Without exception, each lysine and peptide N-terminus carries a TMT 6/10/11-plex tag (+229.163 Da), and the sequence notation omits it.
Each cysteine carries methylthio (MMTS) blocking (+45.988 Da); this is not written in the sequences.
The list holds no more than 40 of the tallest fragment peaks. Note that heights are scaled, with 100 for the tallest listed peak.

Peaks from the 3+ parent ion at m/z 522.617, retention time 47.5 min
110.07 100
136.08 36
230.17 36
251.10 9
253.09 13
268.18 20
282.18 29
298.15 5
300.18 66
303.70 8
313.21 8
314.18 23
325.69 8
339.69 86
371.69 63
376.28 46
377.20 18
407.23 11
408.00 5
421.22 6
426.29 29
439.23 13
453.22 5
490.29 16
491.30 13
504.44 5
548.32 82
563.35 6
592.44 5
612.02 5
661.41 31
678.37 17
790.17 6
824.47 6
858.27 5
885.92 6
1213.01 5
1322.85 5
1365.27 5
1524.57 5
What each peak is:
H immonium 110.07
y3 548.32
b4(2+) 371.69
y1 376.28
Y immonium 136.08
whole tag 230.17
y4 661.41
b2-CH4SO 426.29
b3(2+) 314.18
b1 377.20
b4-CH4SO 678.37
b2 490.29
y2 491.30
internal HD 253.09
b3-CH4SO 563.35
y5 824.47
b5(2+) 453.22
Peptide matches:
* M(+15.99)LHDYIGDK - 99%
Formula: C64[13C]8H114N14[15N]2O20S
Calculated mass: 1564.8325 Da
Bonds covered: 8 of 8
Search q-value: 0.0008
From protein: Aminopeptidase (NPEPPS, G1U2R2)
Organism: Oryctolagus cuniculus
Neutral mass: 1564.829 Da

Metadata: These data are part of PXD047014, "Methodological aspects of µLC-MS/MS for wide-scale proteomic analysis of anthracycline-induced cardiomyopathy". The sample was prepared from Oryctolagus cuniculus. Sample details: strain: New Zealand White; material: left ventricular myocardium; tmt channels: daunorubicin-treated and saline control, 3 animals each. Peptides were generated by digestion with trypsin. Acquisition details: instrument Q Exactive, fragmentation HCD.